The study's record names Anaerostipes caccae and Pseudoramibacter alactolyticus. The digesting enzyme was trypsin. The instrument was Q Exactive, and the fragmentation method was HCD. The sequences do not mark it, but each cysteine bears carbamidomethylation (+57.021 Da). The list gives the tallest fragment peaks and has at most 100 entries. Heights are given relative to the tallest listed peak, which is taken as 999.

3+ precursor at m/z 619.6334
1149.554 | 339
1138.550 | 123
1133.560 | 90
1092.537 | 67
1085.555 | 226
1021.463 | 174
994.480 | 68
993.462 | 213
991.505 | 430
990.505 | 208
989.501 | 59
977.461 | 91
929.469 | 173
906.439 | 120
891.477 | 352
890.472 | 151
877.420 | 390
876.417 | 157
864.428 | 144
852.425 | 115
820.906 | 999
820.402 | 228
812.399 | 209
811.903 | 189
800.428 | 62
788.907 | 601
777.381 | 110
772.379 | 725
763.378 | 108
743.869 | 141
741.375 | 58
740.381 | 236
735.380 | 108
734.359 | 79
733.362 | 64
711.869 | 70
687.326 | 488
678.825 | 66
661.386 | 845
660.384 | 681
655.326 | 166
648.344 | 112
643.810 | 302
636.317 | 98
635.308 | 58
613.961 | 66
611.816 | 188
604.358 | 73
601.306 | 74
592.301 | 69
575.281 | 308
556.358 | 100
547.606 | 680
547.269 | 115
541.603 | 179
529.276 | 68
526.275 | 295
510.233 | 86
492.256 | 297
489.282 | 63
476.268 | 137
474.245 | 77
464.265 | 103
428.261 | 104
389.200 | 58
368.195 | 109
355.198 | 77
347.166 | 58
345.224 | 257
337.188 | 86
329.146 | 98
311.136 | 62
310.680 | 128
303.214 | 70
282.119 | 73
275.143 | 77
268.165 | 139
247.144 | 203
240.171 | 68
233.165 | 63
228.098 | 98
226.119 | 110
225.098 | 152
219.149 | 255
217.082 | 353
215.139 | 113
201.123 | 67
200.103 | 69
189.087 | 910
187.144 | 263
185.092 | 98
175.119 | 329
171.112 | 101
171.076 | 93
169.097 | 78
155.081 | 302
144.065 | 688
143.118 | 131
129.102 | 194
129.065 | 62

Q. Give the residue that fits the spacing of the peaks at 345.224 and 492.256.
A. For a gap of 147.032, the match is methionine (M) with oxidation, with residue mass 147.035.

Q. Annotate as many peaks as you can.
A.
* 175.119 = y1 +R
* 345.224 = y3 +GI
* 492.256 = y4 +M[Oxidation]
* 310.680 = y5^2+ +K
* 735.380 = y6 +D
* 368.195 = y6^2+
* 1092.537 = y9 +VEE
* 1149.554 = y10 +G
* 575.281 = y10^2+
* 643.810 = y11^2+ +H
* 687.326 = y12^2+ +S
* 743.869 = y13^2+ +L
* 772.379 = y14^2+ +G
* 820.906 = y15^2+ +P
* 547.606 = y15^3+
* 217.082 = b2 +DT
* 864.428 = b9
* 993.462 = b10 +E
* 428.261 = y4-CH4SO
* 474.245 = y4-H2O
* 556.358 = y5-CH4SO
* 800.428 = y7-CH4SO
* 929.469 = y8-CH4SO
* 1085.555 = y10-CH4SO
* 611.816 = y11-CH4SO^2+
* 655.326 = y12-CH4SO^2+
* 711.869 = y13-CH4SO^2+
* 740.381 = y14-CH4SO^2+
* 763.378 = y14-H2O^2+
* 788.907 = y15-CH4SO^2+
* 811.903 = y15-H2O^2+
* 812.399 = y15-NH3^2+
* 189.087 = a2
* 613.961 = precursor-NH3^3+
* 268.165 = PGL internal
* 282.119 = SHG internal
* 355.198 = PGLS internal

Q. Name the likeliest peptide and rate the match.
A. DTPGLSHGVEEDKM[Oxidation]GIR
Posterior probability: 99%